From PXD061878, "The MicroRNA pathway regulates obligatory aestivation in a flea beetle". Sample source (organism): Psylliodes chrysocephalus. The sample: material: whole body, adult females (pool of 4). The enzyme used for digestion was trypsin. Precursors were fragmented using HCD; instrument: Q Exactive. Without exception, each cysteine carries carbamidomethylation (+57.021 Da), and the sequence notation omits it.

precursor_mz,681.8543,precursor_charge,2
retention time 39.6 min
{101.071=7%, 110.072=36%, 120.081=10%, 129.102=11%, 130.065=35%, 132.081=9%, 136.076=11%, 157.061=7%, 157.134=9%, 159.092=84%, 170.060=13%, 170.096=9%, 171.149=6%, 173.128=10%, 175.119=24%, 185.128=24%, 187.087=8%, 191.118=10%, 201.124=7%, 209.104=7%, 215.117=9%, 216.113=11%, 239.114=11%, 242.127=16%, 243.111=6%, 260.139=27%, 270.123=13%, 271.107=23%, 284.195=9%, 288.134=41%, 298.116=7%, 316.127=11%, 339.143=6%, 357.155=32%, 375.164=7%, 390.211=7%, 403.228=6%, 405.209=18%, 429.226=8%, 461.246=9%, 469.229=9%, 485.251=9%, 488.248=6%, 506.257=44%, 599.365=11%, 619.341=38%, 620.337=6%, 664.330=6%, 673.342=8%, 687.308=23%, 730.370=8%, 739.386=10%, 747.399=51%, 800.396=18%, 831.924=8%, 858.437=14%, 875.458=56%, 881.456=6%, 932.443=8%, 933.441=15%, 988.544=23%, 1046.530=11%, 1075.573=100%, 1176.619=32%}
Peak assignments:
* 175.119 = y_1
* 405.209 = y_3
* 506.257 = y_4
* 619.341 = y_5
* 747.399 = y_6
* 875.458 = y_7
* 988.544 = y_8
* 1075.573 = y_9
* 1176.619 = y_10
* 288.134 = b_2
* 375.164 = b_3
* 488.248 = b_4
* 730.370 = y_6-NH3
* 858.437 = y_7-NH3
* 429.226 = y_7-H2O(2+)
* 270.123 = b_2-H2O
* 357.155 = b_3-H2O
* 260.139 = a_2
* 673.342 = prec-NH3(2+)
* 173.128 = int. SL-CO
* 201.124 = int. SL
* 101.071 = immonium Q
* 159.092 = immonium W
Suggested sequence: WTSLQQLTTER
Probability: 99%
PTMs: none | Explained intensity: 58% | Taxon: Psylliodes chrysocephalus | Stretches of unproven order: T9-E10